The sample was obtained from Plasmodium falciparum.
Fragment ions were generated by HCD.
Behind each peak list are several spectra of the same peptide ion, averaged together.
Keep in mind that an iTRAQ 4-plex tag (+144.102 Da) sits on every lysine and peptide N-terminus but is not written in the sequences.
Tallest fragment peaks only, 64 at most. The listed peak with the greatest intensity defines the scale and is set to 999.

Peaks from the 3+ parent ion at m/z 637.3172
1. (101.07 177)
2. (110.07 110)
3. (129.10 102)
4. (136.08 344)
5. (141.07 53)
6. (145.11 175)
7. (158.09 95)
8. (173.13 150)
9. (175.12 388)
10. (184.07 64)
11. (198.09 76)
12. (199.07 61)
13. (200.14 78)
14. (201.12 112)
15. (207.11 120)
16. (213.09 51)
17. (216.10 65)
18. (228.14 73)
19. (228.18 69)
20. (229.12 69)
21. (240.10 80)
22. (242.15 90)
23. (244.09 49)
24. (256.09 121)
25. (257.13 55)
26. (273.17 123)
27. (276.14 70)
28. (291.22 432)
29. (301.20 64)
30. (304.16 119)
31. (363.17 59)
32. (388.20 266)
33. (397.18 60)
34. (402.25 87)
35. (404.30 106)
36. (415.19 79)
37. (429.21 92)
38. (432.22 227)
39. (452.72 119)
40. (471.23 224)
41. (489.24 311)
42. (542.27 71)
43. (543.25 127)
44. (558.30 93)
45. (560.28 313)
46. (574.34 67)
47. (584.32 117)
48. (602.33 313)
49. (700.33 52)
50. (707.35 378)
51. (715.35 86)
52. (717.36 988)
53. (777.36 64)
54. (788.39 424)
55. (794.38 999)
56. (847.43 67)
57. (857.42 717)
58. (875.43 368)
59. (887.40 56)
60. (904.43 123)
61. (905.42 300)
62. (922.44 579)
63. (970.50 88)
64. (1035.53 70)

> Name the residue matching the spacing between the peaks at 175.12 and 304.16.
Here the gap is 129.04, a match for glutamate (E) with its residue mass of 129.04.

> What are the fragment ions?
immonium Q (101.07), intact tag (145.11), y1-NH3 (158.09), internal SL-CO (173.13), y1 (175.12), internal QS-H2O (198.09), internal SL (201.12), internal QS (216.10), internal LD (229.12), internal LQ (242.15), internal QQ (257.13), b1 (273.17), internal FQ (276.14), y2 (304.16), internal QSF (363.17), b2 (388.20), y3-NH3 (415.19), y3 (432.22), y7-H2O^2+ (452.72), b3-H2O (471.23), b3 (489.24), y4-H2O (542.27), y4-NH3 (543.25), y4 (560.28), a4 (574.34), b4-H2O (584.32), b4 (602.33), b5-NH3 (700.33), y5 (707.35), b5 (717.36), y6-NH3 (777.36), b6 (788.39), y6 (794.38), a7 (847.43), b7-H2O (857.42), b7 (875.43), y7-H2O (904.43), y7-NH3 (905.42), y7 (922.44), b8-H2O (970.50), y8 (1035.53)

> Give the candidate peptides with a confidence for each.
QDTLDASLQSFQQER
Probability correct: 0.99

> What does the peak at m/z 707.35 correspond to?
m/z 707.35 is y5: the last 5 residues (FQQER), charge 1+.

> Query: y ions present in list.
y1, y2, y3, y4, y5, y6, y7 and y8.

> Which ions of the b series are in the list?
b1, b2, b3, b4, b5, b6 and b7.